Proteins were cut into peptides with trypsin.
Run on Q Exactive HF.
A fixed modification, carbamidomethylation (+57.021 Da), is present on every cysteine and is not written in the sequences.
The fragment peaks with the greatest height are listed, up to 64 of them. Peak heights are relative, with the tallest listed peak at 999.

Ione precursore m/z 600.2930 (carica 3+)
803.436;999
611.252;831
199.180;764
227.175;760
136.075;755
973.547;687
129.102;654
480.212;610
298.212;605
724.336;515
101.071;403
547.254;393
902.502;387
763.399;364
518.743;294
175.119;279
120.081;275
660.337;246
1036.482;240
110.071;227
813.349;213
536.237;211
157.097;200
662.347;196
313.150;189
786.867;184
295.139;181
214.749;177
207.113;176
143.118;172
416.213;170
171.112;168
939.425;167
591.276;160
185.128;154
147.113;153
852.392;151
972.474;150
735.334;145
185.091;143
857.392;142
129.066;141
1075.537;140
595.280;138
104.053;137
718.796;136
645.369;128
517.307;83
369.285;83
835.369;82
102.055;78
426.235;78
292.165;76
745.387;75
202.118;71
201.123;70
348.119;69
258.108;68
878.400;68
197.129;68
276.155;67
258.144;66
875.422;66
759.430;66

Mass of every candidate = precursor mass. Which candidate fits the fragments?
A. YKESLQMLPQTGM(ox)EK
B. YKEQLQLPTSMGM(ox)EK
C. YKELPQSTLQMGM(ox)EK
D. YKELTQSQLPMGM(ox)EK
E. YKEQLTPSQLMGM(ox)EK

Candidate E, YKEQLTPSQLMGM(ox)EK. A count of matched b and y ions gives 5 for A, 7 for B, 7 for C, 9 for D and 14 for E.

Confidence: 99%
Peak labels:
ion	m/z
immonium Q	101.071
immonium E	102.055
immonium M	104.053
y1-H2O	129.102
immonium Y	136.075
y1	147.113
y2-H2O	258.144
y2	276.155
b2	292.165
internal PSQ-H2O	295.139
internal PSQ	313.150
y4-CH4SO	416.213
internal PSQL	426.235
y4	480.212
y9++	518.743
y5-CH4SO	547.254
y5	611.252
b11++	660.337
b5	662.347
y6	724.336
b6-H2O	745.387
b6	763.399
y7-NH3	835.369
y7	852.392
y8-CH4SO	875.422
y8	939.425
y9-CH4SO	972.474
y9	1036.482
b9	1075.537